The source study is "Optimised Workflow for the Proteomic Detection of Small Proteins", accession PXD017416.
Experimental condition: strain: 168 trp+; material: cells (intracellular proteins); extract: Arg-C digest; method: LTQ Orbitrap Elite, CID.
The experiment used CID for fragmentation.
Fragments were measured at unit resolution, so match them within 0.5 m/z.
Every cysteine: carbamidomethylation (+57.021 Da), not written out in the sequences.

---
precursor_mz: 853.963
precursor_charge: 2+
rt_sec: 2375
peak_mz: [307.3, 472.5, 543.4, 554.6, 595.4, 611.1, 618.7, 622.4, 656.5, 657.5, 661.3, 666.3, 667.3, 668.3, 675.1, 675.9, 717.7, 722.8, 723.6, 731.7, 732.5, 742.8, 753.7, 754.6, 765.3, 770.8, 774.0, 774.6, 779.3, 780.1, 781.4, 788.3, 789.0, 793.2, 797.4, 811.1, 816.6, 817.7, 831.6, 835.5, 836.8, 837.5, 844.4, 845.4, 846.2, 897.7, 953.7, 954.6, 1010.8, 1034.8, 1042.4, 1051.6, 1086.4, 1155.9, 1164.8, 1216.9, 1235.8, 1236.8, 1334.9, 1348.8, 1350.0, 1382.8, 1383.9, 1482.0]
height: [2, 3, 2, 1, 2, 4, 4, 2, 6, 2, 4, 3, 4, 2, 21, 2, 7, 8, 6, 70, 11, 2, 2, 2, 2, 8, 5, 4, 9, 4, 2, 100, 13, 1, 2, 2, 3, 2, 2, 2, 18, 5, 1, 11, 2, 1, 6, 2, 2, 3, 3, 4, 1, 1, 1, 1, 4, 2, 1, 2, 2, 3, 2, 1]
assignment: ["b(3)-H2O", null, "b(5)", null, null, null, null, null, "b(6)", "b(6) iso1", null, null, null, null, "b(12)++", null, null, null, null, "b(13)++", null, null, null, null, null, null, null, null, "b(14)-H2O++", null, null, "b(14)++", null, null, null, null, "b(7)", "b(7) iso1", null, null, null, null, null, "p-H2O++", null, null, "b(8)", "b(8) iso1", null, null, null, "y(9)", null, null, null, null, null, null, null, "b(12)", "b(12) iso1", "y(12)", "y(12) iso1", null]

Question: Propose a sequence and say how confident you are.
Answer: KPVFAICHGPQLLIN
Conf.: 90%
Close rivals: nothing close

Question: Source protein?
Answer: General stress protein 18 (yfkM, P80876), residues 98 to 112.

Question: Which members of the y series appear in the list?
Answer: y9 and y12.

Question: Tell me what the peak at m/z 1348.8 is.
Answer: That's b(12) at m/z 1348.8, in other words the first 12 residues (KPVFAICHGPQL), charge 1+.

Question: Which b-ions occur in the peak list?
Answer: b5, b6, b7, b8, b12, b13 and b14.